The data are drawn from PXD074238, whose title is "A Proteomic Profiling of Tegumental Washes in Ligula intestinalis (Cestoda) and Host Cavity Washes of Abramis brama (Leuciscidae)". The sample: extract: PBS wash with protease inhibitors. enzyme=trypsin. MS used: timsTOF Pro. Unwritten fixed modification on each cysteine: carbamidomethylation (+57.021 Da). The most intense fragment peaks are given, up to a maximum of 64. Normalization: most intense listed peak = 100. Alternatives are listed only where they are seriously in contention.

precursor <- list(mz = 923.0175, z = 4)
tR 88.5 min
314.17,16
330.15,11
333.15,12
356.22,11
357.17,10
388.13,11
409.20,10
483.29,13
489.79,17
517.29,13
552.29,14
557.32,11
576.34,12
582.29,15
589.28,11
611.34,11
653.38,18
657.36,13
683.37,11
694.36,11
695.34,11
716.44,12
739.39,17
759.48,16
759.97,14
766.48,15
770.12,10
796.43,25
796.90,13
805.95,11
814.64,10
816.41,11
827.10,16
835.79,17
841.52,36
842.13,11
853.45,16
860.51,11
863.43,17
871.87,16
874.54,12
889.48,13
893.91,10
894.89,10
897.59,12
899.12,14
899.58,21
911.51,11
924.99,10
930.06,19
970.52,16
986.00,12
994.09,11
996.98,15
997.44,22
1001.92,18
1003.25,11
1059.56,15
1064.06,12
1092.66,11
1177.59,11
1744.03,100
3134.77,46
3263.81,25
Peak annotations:
y8	841.52
y9(2+)	489.79
y14(2+)	759.48
y16	1744.03
b3	314.17
b9	970.52
Top hit: IAELEMGLLHLQQNIEIPEISLLIHPIISNVAK
Confidence: tentative, 60%
Precursor neutral mass: 3688.041 Da